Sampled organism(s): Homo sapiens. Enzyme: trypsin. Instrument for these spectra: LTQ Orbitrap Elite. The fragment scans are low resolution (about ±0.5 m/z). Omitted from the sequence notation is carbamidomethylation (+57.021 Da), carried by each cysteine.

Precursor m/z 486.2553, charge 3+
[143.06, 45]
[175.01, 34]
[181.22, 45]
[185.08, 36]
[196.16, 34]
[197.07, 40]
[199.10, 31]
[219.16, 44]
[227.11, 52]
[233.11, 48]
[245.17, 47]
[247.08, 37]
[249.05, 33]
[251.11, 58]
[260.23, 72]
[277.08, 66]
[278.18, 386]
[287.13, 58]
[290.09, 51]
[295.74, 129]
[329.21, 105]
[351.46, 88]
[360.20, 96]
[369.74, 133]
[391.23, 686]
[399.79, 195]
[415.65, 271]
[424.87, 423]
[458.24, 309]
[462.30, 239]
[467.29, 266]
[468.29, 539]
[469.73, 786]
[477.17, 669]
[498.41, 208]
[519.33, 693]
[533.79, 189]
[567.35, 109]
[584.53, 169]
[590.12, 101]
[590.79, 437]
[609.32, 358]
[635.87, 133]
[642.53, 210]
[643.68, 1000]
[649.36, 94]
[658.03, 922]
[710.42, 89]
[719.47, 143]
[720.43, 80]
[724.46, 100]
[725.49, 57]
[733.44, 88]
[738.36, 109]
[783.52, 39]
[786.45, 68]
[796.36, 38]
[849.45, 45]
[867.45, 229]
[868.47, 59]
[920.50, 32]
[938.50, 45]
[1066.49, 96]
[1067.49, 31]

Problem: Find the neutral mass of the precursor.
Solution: M = (m/z − 1.00728) × 3 = 1455.744 Da.

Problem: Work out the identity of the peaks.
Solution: 181.22 = y1; 278.18 = y2; 519.33 = y4; 295.74 = y5²⁺; 719.47 = y6; 360.20 = y6²⁺; 424.87 = y7²⁺; 498.41 = y8²⁺; 584.53 = y10²⁺; 658.03 = y11²⁺; 143.06 = b2; 290.09 = b3; 462.30 = b5; 609.32 = b6; 738.36 = b7; 369.74 = b7²⁺; 867.45 = b8; 938.50 = b9; 469.73 = b9²⁺; 1066.49 = b10; 590.79 = b11²⁺; 351.46 = y6-H2O²⁺; 849.45 = b8-H2O; 920.50 = b9-H2O; 391.23 = b4 or y3; 533.79 = y9²⁺ or b10²⁺; 720.43 = y6+i; 868.47 = b8+i; 1067.49 = b10+i

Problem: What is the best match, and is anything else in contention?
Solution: AAFTAFEEAQLPR[Label:13C(6)] [0.99]

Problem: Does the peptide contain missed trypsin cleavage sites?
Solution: Count: 0.